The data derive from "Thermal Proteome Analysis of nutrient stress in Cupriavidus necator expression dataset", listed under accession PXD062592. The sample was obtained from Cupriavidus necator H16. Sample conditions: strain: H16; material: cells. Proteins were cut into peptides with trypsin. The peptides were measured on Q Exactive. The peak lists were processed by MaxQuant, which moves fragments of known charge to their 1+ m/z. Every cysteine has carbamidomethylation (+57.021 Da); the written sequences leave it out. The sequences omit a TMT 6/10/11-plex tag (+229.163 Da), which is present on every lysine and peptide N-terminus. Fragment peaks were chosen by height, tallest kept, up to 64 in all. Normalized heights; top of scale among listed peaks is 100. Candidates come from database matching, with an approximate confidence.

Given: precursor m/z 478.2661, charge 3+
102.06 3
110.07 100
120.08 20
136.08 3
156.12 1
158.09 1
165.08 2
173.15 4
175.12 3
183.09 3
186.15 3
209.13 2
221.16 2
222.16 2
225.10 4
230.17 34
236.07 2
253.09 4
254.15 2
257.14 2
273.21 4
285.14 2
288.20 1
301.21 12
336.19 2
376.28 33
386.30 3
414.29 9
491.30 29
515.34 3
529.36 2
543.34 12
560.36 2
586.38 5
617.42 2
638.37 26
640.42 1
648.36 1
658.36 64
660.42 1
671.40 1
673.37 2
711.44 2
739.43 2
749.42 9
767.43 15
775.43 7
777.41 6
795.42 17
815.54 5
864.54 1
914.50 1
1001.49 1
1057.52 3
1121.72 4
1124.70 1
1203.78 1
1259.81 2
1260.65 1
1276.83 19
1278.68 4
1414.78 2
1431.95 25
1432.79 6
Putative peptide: AIEDHFDK (confidence 99%)
Mods: only the fixed ones
Calculated mass: 1431.7764 Da
Precursor error: +0.1 ppm
Intensity explained: 76%
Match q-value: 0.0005
From protein: UTP--glucose-1-phosphate uridylyltransferase (galU, Q0K840)
Observed mass: 1431.776 Da
Stretches of unproven order: none
Fragment ions: 102.06 (Imm-E), 110.07 (Imm-H), 120.08 (Imm-F), 225.10 (int. DH-CO), 230.17 (whole tag), 253.09 (int. DH), 257.14 (int. HF-CO), 273.21 (a1), 285.14 (int. HF), 301.21 (b1), 376.28 (y1), 386.30 (a2), 414.29 (b2), 491.30 (y2), 515.34 (a3), 543.34 (b3), 638.37 (y3), 658.36 (b4), 767.43 (a5), 775.43 (y4), 777.41 (b5-H2O), 795.42 (b5), 1001.49 (y6-H2O), 1057.52 (b7), 1432.79 (precursor)